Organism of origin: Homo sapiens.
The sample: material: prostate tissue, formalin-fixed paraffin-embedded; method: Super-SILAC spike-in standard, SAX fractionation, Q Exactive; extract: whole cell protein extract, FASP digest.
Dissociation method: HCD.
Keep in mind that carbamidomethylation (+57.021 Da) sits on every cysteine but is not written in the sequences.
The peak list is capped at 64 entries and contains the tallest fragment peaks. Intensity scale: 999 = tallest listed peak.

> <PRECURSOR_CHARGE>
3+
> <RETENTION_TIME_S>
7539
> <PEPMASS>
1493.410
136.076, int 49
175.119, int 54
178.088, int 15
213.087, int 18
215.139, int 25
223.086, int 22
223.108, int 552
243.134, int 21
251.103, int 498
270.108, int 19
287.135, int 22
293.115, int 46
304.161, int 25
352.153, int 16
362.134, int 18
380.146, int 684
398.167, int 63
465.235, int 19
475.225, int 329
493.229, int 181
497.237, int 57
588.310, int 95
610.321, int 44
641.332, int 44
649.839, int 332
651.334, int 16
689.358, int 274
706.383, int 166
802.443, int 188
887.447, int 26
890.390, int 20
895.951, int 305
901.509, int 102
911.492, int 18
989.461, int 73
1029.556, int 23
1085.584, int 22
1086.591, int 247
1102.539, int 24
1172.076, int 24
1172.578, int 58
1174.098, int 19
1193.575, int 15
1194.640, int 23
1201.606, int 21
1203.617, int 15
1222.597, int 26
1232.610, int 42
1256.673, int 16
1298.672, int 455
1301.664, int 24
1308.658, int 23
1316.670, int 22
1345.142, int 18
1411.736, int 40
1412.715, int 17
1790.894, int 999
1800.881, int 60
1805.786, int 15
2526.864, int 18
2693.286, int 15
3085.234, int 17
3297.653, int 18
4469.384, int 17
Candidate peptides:
1) KLCYVALDFEQEMATVASSSSLEKSYELPDGQVITIGNER, 90%
PTMs: only the fixed ones
Formula: C194H309N49O68S2
Backbone bonds with an ion: 11 of 39
Source protein: POTE ankyrin domain family member F (POTEF, A5A3E0)
Protein positions: 915-954
Assigned peaks:
- y1, 175.119
- y2, 304.161
- y4, 475.225
- y5, 588.310
- y6, 689.358
- y7, 802.443
- y8, 901.509
- y10, 1086.591
- y12, 1298.672
- y12²⁺, 649.839
- y13²⁺, 706.383
- y16, 1790.894
- y16²⁺, 895.951
- y2-NH3, 287.135
- internal PD, 213.087
- internal IT, 215.139
- internal SY-CO, 223.108
- internal LE, 243.134
- internal SY, 251.103
- internal PDG, 270.108
- internal YE, 293.115
- internal SYE-H2O, 362.134
- internal SYE, 380.146
- internal PDGQ, 398.167
- internal SYEL, 493.229
- internal PDGQV, 497.237
- internal PDGQVI, 610.321
- imm. Y, 136.076